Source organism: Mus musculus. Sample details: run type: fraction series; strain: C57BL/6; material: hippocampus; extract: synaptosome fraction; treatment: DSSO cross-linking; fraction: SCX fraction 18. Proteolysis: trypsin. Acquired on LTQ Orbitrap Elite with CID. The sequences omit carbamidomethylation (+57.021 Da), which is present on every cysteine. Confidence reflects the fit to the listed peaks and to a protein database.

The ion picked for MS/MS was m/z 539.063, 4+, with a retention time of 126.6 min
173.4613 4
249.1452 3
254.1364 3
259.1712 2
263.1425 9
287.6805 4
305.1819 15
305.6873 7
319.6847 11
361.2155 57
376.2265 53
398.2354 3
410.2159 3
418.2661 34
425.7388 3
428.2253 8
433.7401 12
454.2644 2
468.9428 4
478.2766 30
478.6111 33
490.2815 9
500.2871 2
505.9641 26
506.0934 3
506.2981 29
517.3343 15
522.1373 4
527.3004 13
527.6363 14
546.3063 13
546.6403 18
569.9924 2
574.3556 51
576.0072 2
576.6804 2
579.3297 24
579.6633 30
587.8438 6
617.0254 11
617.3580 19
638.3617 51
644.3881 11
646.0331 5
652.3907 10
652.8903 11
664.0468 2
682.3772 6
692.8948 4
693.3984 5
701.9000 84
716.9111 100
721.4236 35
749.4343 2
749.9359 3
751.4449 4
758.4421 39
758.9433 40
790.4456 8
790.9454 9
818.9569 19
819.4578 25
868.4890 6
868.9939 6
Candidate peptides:
#1 RPSSPLIDIKPVEFGVLSAK (high, 99%)
Modified residues: none
Molecular formula: C99H165N25O28
Explained intensity: 96%
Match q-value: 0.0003
Protein's organism: Mus musculus
Precursor neutral mass: 2152.223 Da
Interpreted peaks: 305.1819: y(3), 418.2661: y(4), 517.3343: y(5), 259.1712: y(5) 2+, 574.3556: y(6), 287.6805: y(6) 2+, 721.4236: y(7), 361.2155: y(7) 2+, 425.7388: y(8) 2+, 587.8438: y(11) 2+, 644.3881: y(12) 2+, 701.9000: y(13) 2+, 758.4421: y(14) 2+, 505.9641: y(14) 3+, 576.0072: y(16) 3+, 428.2253: b(4), 263.1425: b(5) 2+, 638.3617: b(6), 319.6847: b(6) 2+, 751.4449: b(7), 376.2265: b(7) 2+, 433.7401: b(8) 2+, 490.2815: b(9) 2+, 652.3907: b(12) 2+, 716.9111: b(13) 2+, 478.2766: b(13) 3+, 790.4456: b(14) 2+, 527.3004: b(14) 3+, 818.9569: b(15) 2+, 546.3063: b(15) 3+, 868.4890: b(16) 2+, 579.3297: b(16) 3+, 617.0254: b(17) 3+, 646.0331: b(18) 3+, 692.8948: y(13)-H2O 2+, 749.4343: y(14)-H2O 2+, 749.9359: y(14)-NH3 2+, 410.2159: b(4)-H2O, 254.1364: b(5)-H2O 2+, 454.2644: int DIKP, 478.6111: b(13) 3+ iso1, 506.2981: y(14) 3+ iso1, 527.6363: b(14) 3+ iso1, 546.6403: b(15) 3+ iso1, 579.6633: b(16) 3+ iso1, 617.3580: b(17) 3+ iso1, 652.8903: b(12) 2+ iso1, 693.3984: y(13)-H2O 2+ iso1, 758.9433: y(14) 2+ iso1, 790.9454: b(14) 2+ iso1, 819.4578: b(15) 2+ iso1, 868.9939: b(16) 2+ iso1